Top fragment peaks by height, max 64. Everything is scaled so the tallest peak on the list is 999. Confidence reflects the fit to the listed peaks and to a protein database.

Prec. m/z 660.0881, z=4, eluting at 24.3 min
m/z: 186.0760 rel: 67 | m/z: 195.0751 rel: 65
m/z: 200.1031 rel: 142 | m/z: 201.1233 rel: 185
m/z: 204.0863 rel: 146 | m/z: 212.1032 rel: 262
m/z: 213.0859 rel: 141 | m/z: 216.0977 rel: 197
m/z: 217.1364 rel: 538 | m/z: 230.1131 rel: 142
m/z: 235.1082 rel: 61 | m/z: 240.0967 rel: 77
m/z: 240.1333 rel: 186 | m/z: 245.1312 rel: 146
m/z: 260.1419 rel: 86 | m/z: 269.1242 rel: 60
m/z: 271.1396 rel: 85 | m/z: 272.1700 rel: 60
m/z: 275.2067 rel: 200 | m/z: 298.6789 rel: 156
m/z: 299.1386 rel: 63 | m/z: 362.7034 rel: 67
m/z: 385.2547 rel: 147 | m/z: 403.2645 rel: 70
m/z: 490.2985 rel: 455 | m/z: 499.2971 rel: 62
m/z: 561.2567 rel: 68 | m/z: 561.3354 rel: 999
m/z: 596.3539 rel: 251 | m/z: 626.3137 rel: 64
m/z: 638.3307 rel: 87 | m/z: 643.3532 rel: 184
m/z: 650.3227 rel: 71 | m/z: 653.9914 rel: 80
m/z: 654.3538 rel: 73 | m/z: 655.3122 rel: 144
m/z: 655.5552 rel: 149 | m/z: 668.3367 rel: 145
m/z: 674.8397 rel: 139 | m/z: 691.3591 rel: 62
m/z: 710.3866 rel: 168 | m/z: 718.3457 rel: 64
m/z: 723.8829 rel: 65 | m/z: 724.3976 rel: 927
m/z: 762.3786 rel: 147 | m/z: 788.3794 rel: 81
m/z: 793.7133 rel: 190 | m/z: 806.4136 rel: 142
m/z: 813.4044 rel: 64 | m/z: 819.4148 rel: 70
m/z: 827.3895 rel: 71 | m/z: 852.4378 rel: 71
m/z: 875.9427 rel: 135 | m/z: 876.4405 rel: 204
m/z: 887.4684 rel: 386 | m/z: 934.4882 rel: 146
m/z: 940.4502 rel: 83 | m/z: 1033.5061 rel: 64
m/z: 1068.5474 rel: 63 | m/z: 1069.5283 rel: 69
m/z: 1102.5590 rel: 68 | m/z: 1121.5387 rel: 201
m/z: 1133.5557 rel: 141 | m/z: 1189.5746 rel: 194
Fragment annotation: {"200.1031": "AQ internal", "201.1233": "IS internal", "212.1032": "QT-H2O internal", "216.0977": "TN internal", "217.1364": "a(2)+", "230.1131": "QT internal", "235.1082": "AY internal", "245.1312": "b(2)+", "260.1419": "MK internal", "271.1396": "AQA internal", "272.1700": "y(5)-H2O++", "275.2067": "y(2)+", "362.7034": "y(6)++", "385.2547": "y(3)-H2O+", "403.2645": "y(3)+", "490.2985": "y(4)+", "561.3354": "y(5)+", "643.3532": "b(6)+", "668.3367": "b(12)++", "724.3976": "y(6)+", "788.3794": "b(21)+++", "806.4136": "b(7)+", "852.4378": "y(15)++", "875.9427": "b(16)++", "876.4405": "b(16)++ isotope", "887.4684": "y(7)+", "934.4882": "b(8)+", "1033.5061": "y(18)++", "1102.5590": "y(9)+", "1189.5746": "y(10)+"}
Best match: IMKAQAYQTGKDISTNYYASQKK [0.99]
Elemental formula: C116H185N31O37S; Backbone bonds with an ion: 14 of 22; Protein: Endoplasmin (HSP90B1, P14625); Location: 661-683; Organism: Homo sapiens; Order not shown by the fragments: I1-M2, K3-Q5, T9-D12, T15-N16

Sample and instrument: Sample from Homo sapiens. Sample conditions: clinical group: rheumatoid arthritis; material: CD14+ monocytes; method: LC-MS/MS Q Exactive. Digest: trypsin. Fragmentation method: HCD.